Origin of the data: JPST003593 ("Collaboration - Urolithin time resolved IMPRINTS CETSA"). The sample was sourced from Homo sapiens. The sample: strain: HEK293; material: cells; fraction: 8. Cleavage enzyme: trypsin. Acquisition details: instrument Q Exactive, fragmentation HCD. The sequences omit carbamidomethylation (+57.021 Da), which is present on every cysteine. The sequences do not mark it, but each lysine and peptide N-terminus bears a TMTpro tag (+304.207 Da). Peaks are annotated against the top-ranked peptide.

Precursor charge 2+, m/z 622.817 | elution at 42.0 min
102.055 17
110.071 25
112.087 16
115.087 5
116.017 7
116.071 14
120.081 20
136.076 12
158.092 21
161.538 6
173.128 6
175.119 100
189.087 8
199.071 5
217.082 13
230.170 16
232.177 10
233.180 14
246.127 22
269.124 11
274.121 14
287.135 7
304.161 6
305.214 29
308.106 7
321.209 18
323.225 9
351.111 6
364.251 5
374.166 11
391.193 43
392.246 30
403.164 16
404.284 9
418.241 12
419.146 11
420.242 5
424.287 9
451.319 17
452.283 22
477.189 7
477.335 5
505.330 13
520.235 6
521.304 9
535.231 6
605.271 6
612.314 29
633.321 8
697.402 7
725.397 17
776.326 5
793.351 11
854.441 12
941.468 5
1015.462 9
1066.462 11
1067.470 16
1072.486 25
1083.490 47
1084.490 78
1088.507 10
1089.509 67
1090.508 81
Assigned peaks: y1 175.12; y2 304.16; y3 391.19; y4 520.24; y5 633.32; y6 793.35; b1 452.28; b2 612.31; b3 725.40; b4 854.44; b5 941.47; y1-NH3 158.09; y2-NH3 287.14; y3-NH3 374.17; y6-NH3 776.33; a1 424.29; a3 697.40; int. CLE 403.16; imm E 102.06; imm R-NH3 112.09; imm F 120.08; tag ion 305.21
Likeliest peptide: FCLESER
Posterior probability: 99%
Mods: only the fixed ones | Formula: C47[13C]7H86N12[15N]2O17S | Theoretical neutral mass: 1243.6192 Da | Cleavages seen: 6 of 6 | From protein: Polyadenylate-binding protein-interacting protein 1 (PAIP1, Q9H074)